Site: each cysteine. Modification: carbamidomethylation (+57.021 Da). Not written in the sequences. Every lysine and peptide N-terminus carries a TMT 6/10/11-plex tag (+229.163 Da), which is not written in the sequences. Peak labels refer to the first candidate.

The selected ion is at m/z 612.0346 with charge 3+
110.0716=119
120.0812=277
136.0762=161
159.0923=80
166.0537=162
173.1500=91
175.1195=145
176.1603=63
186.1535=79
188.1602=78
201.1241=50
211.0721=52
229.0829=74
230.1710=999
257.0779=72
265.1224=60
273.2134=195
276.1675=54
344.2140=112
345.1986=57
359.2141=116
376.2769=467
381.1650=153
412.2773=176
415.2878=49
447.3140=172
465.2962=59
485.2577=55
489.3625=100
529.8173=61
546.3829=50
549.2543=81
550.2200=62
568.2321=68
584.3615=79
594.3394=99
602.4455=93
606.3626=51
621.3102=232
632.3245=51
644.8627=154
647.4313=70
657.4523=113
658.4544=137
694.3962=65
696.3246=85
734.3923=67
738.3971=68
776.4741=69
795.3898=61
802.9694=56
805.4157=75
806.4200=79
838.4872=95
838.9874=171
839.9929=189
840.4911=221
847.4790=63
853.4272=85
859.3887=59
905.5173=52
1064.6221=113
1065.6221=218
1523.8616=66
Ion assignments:
ion	m/z
whole tag	230.1710
y1	376.2769
y2	447.3140
b7²⁺	644.8627
b1	344.2140
b6²⁺	594.3394
y4	647.4313
y5	776.4741
b8²⁺	694.3962
b5²⁺	529.8173
b4²⁺	465.2962
y6	905.5173
precursor-NH3³⁺	606.3626
y3	546.3829
a2	415.2878
Leading candidate: NVKEEETVAK [0.99]
Theoretical neutral mass: 1833.0816 Da
Precursor error: +0.2 ppm
Protein: Small ribosomal subunit protein eS8A (RPS8A, P0CX39)
Residues: 126-135
Species: Saccharomyces cerevisiae
Residues whose order the peaks leave open: V2-E4

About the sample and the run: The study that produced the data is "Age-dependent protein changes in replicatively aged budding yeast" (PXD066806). Sample organism: Saccharomyces cerevisiae. The study asks which nuclear proteins change in abundance in the earliest stages of replicative aging in budding yeast. Nuclei from young daughter cells (about 0-2 generations) and moderately aged mother cells (about 6-7 generations) from mini-chemostat aging devices were compared by TMT proteomics, with 5 biological replicates per group multiplexed together. Proteins were digested with trypsin. Which instrument? Q Exactive.